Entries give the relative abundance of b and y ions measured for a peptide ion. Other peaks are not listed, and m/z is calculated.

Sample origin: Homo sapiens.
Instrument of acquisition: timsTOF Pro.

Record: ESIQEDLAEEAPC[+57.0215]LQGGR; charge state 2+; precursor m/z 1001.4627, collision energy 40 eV
458.22(100.00) b4
787.39(56.54) y7
815.38(45.65) b7
858.43(45.65) y8
886.42(77.20) b8
1144.50(85.89) b10

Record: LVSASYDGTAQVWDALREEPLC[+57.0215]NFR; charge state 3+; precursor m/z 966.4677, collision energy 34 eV
458.26(46.58) b5
621.32(47.83) b6
736.35(44.73) b7
793.37(26.10) b8
853.41(42.85) y13++
966.97(40.99) y15++
1046.50(43.48) b19++
1139.04(100.00) y19++
1220.57(21.12) y20++
1264.09(86.33) y21++
1343.12(86.33) y23++
1378.66(39.75) b13

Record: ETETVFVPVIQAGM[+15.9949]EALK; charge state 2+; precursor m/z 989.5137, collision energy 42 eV
260.20(43.07) y2
360.14(26.15) b3
460.28(60.79) y4
461.19(8.46) b4
560.26(100.00) b5
664.33(54.64) y6
707.32(47.68) b6
806.39(16.92) b7
863.43(81.54) y8
976.51(64.60) y9
1075.58(74.61) y10
1172.63(34.62) y11
1271.70(42.31) y12
1314.69(63.87) b12
1418.77(41.53) y13

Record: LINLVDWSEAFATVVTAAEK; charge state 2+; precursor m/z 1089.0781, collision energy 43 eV
341.22(100.00) b3
418.23(33.72) y4
454.30(68.02) b4
519.28(27.91) y5
553.37(15.70) b5
618.35(47.68) y6
668.40(37.79) b6
717.41(23.84) y7
818.46(16.86) y8
889.50(25.00) y9
941.51(5.23) b8
1036.57(27.91) y10
1107.60(33.13) y11
1141.59(53.47) b10
1236.65(14.54) y12
1323.68(27.32) y13

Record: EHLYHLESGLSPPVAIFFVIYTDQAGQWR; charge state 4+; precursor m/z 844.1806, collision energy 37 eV
546.28(53.32) y4
617.32(100.00) y5
633.81(28.34) b11++
780.40(19.17) b14++
815.91(68.31) b15++
1069.06(66.65) b19++
1237.60(39.99) y10
1483.73(59.18) y12

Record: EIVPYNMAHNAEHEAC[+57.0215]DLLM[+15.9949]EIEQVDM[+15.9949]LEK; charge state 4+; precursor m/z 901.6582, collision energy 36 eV
276.16(62.70) y2
536.27(14.28) y4
651.30(53.17) y5
698.82(50.78) y11++
750.37(38.09) y6
878.43(14.28) y7
1007.47(39.67) y8
1047.95(100.00) b18++
1055.50(83.35) b9
1104.50(73.83) b19++
1242.54(26.98) b21++
1396.63(23.80) y11

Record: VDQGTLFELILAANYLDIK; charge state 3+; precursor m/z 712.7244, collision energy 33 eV
260.20(53.96) y2
343.16(38.16) b3
375.22(49.56) y3
400.18(53.52) b4
488.31(43.85) y4
501.23(30.27) b5
510.79(57.03) y9++
567.33(34.20) y10++
614.31(74.56) b6
651.37(100.00) y5
761.38(48.24) b7
765.41(80.27) y6
836.45(86.87) y7
890.43(71.48) b8
897.51(24.56) y16++
907.49(68.41) y8
1003.51(37.72) b9
1020.57(78.52) y9
1116.59(4.82) b10
1133.66(50.44) y10
1246.74(34.64) y11

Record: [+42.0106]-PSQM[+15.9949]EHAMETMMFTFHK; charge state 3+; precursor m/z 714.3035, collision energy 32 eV
284.17(69.92) y2
355.16(48.73) b3
384.65(47.46) b6++
405.70(55.08) y6++
420.17(46.61) b7++
431.24(84.77) y3
485.69(58.50) b8++
502.20(50.44) b4
521.75(93.65) y8++
532.29(48.73) y4
550.21(39.82) b9++
600.74(82.62) b10++
631.24(24.16) b5
666.26(44.07) b11++
679.36(100.00) y5
687.31(53.37) y11++
731.78(39.40) b12++
755.84(19.91) y12++
768.30(72.46) b6
810.40(68.65) y6
820.36(33.06) y13++
839.34(13.56) b7
941.44(27.54) y7
970.38(18.23) b8
1042.48(27.54) y8
1099.42(8.90) b9
1171.53(27.95) y9
1302.57(7.63) y10
1331.51(20.76) b11
1373.61(11.02) y11